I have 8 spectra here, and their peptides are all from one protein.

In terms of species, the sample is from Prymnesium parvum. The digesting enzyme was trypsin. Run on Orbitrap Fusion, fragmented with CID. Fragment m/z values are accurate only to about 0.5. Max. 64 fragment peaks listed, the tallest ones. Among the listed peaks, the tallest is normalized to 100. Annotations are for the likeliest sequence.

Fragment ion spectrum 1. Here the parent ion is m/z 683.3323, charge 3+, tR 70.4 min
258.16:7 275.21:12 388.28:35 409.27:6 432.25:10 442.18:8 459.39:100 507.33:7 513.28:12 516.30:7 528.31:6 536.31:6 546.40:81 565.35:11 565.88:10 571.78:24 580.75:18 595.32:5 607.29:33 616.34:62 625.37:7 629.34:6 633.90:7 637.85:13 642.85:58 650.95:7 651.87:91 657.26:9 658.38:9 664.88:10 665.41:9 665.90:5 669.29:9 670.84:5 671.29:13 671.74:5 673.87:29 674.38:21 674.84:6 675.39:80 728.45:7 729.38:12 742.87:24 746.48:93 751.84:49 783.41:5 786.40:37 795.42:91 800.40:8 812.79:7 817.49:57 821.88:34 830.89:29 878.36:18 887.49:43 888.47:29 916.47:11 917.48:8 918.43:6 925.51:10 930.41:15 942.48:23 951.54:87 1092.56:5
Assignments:
y(2) +QK	275.21
y(3) +L	388.28
y(4) +A	459.39
y(5) +S	546.40
y(6) +E	675.39
y(7) +A	746.48
y(8) +A	817.49
y(12)^2	595.32
y(13)^2 +F	669.29
b(4)	409.27
b(6) +SE	625.37
b(9) +SFA	930.41
b(10)^2 +T	516.30
b(11)^2 +E	580.75
b(12)^2 +A	616.34
b(13)^2 +A	651.87
b(15)^2 +AE	751.84
b(16)^2 +S	795.42
b(17)^2 +A	830.89
b(18)^2 +L	887.49
b(19)^2 +Q	951.54
y(2)-NH3	258.16
y(5)-H2O	528.31
y(7)-H2O	728.45
y(7)-NH3	729.38
y(8)-NH3	800.40
b(10)-H2O^2	507.33
b(11)-H2O^2	571.78
b(13)-H2O^2	642.85
b(15)-H2O^2	742.87
b(16)-H2O^2	786.40
b(17)-H2O^2	821.88
b(18)-H2O^2	878.36
b(19)-H2O^2	942.48
b(6)-H2O or b(12)-H2O^2	607.29
Assignment: GITHSESFATEAAAESALQK
Assignment confidence: firm, 99%
Other possibilities: -

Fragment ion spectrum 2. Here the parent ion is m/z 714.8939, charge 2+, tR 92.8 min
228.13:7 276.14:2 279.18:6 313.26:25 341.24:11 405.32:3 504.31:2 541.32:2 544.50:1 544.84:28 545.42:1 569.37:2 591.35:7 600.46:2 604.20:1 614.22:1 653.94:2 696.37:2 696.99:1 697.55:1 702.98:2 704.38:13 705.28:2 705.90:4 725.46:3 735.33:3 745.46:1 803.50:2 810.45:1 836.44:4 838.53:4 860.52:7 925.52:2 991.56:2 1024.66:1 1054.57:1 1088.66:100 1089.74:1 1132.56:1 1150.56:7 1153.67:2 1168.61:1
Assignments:
y(2) +TR	276.14
y(3) +E	405.32
y(4) +V	504.31
y(5) +S	591.35
y(6) +I	704.38
y(8) +GV	860.52
y(10) +PM	1088.66
y(10)^2	544.84
b(3) +LGG	228.13
b(4) +I	341.24
b(6) +PM	569.37
b(8) +GV	725.46
b(9) +I	838.53
b(10) +S	925.52
b(11) +V	1024.66
b(12) +E	1153.67
a(4)	313.26
a(6)	541.32
parent-H2O^2	705.90
y(6) M+1	705.28
y(10) M+1	1089.74
Assignment: LGGIPMGVISVETR
Assignment confidence: firm, 99%
Other possibilities: -

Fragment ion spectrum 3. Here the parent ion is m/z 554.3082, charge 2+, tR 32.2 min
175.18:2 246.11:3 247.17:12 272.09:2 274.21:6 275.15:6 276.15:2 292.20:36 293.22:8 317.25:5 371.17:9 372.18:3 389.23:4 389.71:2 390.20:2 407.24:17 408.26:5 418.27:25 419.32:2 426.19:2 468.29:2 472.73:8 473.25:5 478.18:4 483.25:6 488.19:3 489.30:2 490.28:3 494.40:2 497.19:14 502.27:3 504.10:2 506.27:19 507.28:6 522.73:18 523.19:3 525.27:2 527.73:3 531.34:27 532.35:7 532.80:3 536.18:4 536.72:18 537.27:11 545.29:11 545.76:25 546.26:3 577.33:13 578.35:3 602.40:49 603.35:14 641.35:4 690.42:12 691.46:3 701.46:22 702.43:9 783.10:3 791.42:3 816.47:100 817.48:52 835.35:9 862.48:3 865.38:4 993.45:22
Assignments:
y(1) +R	175.18
y(2) +A	246.11
y(3) +A	317.25
y(4) +T	418.27
y(5) +L	531.34
y(6) +A	602.40
y(7) +V	701.46
y(8) +D	816.47
b(2) +YK	292.20
b(3) +D	407.24
b(4) +V	506.27
b(5) +A	577.33
b(6) +L	690.42
b(7) +T	791.42
b(8) +A	862.48
b(2)-H2O	274.21
b(3)-H2O	389.23
b(4)-H2O	488.19
parent-H2O^2	545.29
b(3) M+1	408.26
y(4) M+1	419.32
b(4) M+1	507.28
y(5) M+1	532.35
b(5) M+1	578.35
y(6) M+1	603.35
b(6) M+1	691.46
y(7) M+1	702.43
y(8) M+1	817.48
Assignment: YKDVALTAAR
Assignment confidence: firm, 99%
Other possibilities: -

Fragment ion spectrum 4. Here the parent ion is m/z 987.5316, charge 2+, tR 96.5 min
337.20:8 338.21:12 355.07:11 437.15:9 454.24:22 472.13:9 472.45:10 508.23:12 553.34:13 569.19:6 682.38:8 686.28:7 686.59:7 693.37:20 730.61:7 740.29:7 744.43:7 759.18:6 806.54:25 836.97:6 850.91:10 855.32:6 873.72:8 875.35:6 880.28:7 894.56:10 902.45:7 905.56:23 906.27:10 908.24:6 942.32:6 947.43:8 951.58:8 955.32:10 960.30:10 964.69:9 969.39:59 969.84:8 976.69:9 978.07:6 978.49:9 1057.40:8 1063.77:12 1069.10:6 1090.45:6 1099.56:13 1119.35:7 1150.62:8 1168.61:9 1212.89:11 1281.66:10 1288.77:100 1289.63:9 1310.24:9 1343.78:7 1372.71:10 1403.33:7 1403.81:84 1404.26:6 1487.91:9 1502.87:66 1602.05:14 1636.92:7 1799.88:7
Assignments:
y(2) +YR	338.21
y(3) +V	437.15
y(4) +A	508.23
y(6) +NA	693.37
y(7) +I	806.54
y(8) +V	905.56
y(9) +A	976.69
y(10) +S	1063.77
y(12) +PQ	1288.77
y(13) +D	1403.81
y(14) +V	1502.87
y(15) +V	1602.05
y(16)^2 +V	850.91
b(5)	472.45
b(7) +VD	686.59
b(12)	1168.61
b(13) +I	1281.66
b(17)	1636.92
b(18) +Y	1799.88
b(4)-H2O	355.07
b(5)-H2O	454.24
b(6)-H2O	553.34
b(12)-H2O	1150.62
b(9)-NH3 or y(17)^2	894.56
parent-H2O^2	978.49
y(12) M+1	1289.63
Assignment: SVSVVVDPQSAVINAAVYR
Assignment confidence: firm, 99%
Other possibilities: -

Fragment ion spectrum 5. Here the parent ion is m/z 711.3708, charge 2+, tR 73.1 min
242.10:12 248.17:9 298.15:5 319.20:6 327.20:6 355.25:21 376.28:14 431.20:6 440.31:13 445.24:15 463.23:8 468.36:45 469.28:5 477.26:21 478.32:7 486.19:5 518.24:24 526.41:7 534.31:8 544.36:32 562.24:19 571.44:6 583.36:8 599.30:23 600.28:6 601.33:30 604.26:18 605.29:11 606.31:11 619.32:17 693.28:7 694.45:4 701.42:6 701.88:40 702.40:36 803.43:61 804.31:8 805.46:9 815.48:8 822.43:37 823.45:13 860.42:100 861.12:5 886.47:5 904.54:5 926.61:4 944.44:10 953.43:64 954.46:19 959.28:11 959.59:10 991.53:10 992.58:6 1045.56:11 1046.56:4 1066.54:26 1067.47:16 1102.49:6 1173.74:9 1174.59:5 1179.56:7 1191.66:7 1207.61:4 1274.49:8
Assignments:
y(4)	518.24
y(5) +S	605.29
y(7) +PT	803.43
y(8) +G	860.42
y(9) +V	959.59
y(11) +TF	1207.61
y(11)^2	604.26
b(4)	463.23
b(5) +V	562.24
b(6) +G	619.32
b(9) +PTS	904.54
b(3)-H2O	298.15
b(4)-H2O	445.24
b(5)-H2O	544.36
b(6)-H2O	601.33
b(9)-H2O	886.47
a(5)	534.31
parent-H2O^2	701.88
y(7) M+1	804.31
Assignment: TITFVGPTSPVM(ox)R
Assignment confidence: good, 90%
Other possibilities: -

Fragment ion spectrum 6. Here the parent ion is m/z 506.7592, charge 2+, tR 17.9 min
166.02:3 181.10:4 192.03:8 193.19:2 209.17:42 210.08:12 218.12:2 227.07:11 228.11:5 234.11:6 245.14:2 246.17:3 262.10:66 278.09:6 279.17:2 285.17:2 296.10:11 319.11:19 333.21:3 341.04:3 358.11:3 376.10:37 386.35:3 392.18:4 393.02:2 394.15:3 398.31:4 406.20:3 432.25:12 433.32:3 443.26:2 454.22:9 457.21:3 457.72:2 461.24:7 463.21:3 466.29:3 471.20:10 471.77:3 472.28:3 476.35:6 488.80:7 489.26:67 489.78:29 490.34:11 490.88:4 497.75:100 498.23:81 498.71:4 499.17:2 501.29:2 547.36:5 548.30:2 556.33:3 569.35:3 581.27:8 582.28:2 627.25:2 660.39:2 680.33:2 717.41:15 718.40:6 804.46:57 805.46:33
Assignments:
y(2) +SR	262.10
y(3) +A	333.21
y(4) +V	432.25
y(5) +D	547.36
y(6) +L	660.39
y(7) +G	717.41
y(8) +S	804.46
y(9)^2 +H	471.20
b(2) +AH	209.17
b(3) +S	296.10
b(5) +GL	466.29
b(6) +D	581.27
b(7) +V	680.33
b(8)^2 +A	376.10
y(2)-NH3	245.14
b(2)-NH3	192.03
b(3)-H2O	278.09
a(2)	181.10
parent-H2O^2	497.75
y(4) M+1	433.32
y(5) M+1	548.30
b(6) M+1	582.28
y(7) M+1	718.40
y(8) M+1	805.46
Assignment: AHSGLDVASR
Assignment confidence: firm, 99%
Other possibilities: -

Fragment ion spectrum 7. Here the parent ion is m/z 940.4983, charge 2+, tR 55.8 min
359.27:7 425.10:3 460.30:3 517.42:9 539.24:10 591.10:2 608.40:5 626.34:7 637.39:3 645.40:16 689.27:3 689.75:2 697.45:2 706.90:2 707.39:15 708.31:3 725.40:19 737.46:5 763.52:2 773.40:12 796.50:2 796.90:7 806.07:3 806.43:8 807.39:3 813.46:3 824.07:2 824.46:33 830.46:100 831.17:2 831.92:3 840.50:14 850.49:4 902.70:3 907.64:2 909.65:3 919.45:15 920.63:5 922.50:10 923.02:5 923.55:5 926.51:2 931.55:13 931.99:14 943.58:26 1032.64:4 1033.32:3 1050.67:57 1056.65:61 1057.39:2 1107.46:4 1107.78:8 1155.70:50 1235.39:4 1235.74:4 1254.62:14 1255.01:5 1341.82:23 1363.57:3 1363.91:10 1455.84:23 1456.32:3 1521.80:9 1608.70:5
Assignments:
y(3) +SPR	359.27
y(4) +T	460.30
y(5) +G	517.42
y(6) +Q	645.40
y(7) +Q	773.40
y(8) +G	830.46
y(9) +L	943.58
y(10) +L	1056.65
y(11) +V	1155.70
y(12) +V	1254.62
y(13) +S	1341.82
y(14) +N	1455.84
y(16)^2 +SH	840.50
b(5)	539.24
b(6) +S	626.34
b(7) +V	725.40
b(8) +V	824.46
b(10) +LL	1050.67
b(11) +G	1107.78
b(12) +Q	1235.74
b(13) +Q	1363.91
b(15) +GT	1521.80
y(8)-NH3	813.46
y(9)-NH3	926.51
b(6)-H2O	608.40
b(7)-H2O	707.39
b(8)-H2O	806.43
b(9)-H2O	919.45
b(10)-H2O	1032.64
a(7)	697.45
a(8)	796.50
a(9)	909.65
parent-H2O^2	931.55
Assignment: SISHNSVVLLGQQGTSPR
Assignment confidence: firm, 99%
Other possibilities: -

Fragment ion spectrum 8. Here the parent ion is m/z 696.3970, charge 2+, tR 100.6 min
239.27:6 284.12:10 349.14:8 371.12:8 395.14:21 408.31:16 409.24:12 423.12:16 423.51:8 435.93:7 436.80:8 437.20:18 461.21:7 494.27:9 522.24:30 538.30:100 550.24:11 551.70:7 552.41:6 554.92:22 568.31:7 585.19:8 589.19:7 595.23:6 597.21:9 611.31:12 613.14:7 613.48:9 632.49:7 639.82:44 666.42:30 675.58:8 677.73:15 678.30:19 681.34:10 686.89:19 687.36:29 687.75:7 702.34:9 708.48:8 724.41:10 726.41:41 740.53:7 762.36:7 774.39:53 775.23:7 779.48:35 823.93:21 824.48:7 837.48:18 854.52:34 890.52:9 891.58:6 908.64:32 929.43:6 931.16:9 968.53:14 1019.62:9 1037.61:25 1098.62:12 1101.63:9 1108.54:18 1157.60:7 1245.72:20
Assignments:
y(4)	538.30
y(5) +K	666.42
y(6) +L	779.48
y(7) +E	908.64
y(8) +E	1037.61
y(9) +A	1108.54
y(9)^2	554.92
y(10)^2 +L	611.31
y(11)^2 +G	639.82
b(3) +IGL	284.12
b(6) +AEE	613.48
b(7) +L	726.41
b(8) +K	854.52
b(10) +PF	1098.62
b(11) +F	1245.72
y(7)-H2O	890.52
y(8)-H2O	1019.62
b(6)-H2O	595.23
b(7)-H2O	708.48
b(8)-NH3	837.48
parent-H2O^2	687.36
Assignment: IGLAEELKPFFK
Assignment confidence: firm, 99%
Other possibilities: -

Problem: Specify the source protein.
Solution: Acetyl-CoA carboxylase (AB1Y20_014521, A0AB34IBJ9).